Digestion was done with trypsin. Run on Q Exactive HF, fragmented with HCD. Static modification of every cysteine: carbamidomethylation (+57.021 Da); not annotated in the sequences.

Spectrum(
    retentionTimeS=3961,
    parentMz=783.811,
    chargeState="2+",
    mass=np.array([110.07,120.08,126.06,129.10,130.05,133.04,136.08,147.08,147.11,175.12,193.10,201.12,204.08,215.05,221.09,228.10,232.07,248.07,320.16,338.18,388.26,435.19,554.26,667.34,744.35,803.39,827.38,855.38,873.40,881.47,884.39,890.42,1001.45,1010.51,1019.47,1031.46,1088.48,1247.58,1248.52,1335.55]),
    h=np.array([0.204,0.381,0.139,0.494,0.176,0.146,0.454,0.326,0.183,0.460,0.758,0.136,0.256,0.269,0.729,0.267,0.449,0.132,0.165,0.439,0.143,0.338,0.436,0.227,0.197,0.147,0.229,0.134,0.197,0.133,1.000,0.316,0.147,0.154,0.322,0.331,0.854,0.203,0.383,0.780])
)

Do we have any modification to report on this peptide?
No, nothing to report.

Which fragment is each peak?
175.12 (y1 +R); 338.18 (y2 +Y); 554.26 (y4 +SE); 667.34 (y5 +I); 827.38 (y6 +C); 884.39 (y7 +G); 1031.46 (y8 +F); 1088.48 (y9 +G); 1248.52 (y10 +C); 1335.55 (y11 +S); 232.07 (b2 +AC); 204.08 (a2); 201.12 (int IS); 248.07 (int CS); 120.08 (imm F); 133.04 (imm C(cam)); 136.08 (imm Y)

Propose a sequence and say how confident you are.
{"ACSCGFGCISEYR": "99%"}

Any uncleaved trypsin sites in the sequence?
Missed sites: 0.

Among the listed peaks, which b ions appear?
b2.

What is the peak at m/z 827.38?
m/z 827.38 is due to y6, that is, the last 6 residues (CISEYR), charge 1+.